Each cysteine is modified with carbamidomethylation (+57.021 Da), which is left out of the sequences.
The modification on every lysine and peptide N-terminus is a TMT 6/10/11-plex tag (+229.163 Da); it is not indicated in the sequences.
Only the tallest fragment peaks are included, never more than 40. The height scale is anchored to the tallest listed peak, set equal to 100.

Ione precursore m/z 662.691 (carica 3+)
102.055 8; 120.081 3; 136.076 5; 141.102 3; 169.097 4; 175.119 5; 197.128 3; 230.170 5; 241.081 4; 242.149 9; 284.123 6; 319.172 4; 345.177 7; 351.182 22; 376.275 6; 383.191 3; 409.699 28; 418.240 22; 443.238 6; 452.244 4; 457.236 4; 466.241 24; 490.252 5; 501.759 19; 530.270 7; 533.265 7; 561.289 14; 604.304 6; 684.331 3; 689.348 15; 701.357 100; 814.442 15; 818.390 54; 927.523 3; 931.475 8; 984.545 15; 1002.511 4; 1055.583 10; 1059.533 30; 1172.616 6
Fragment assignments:
imm(E): 102.055
int. PA-28: 141.102
int. PA: 169.097
y1: 175.119
whole tag: 230.170
int. IAG: 242.149
int. PAD: 284.123
y3: 319.172
y7^2: 351.182
int. PADV: 383.191
y4: 418.240
b2: 490.252
y5: 533.265
b3: 561.289
y6: 604.304
y7-17: 684.331
b4: 689.348
y7: 701.357
y8: 814.442
b5: 818.390
y9: 927.523
b6: 931.475
y10: 984.545
b7: 1002.511
y11: 1055.583
b8: 1059.533
b9: 1172.616
Best candidate: EMAQEIAGLLPADVSGR, 99%
Mods: only the fixed ones
Molecular formula: C82[13C]4H145N22[15N]O28S
Theoretical neutral mass: 1985.0455 Da
Intensity explained: 76%
Bonds covered: 14 of 16
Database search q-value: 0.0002
Neutral mass: 1985.051 Da

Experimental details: In terms of species, the sample is from Oceanidesulfovibrio marinus. Conditions of this sample: run type: fraction series; strain: CS1; material: cells. Enzyme: trypsin. For these measurements the instrument was Q Exactive Plus and fragmentation was done by HCD.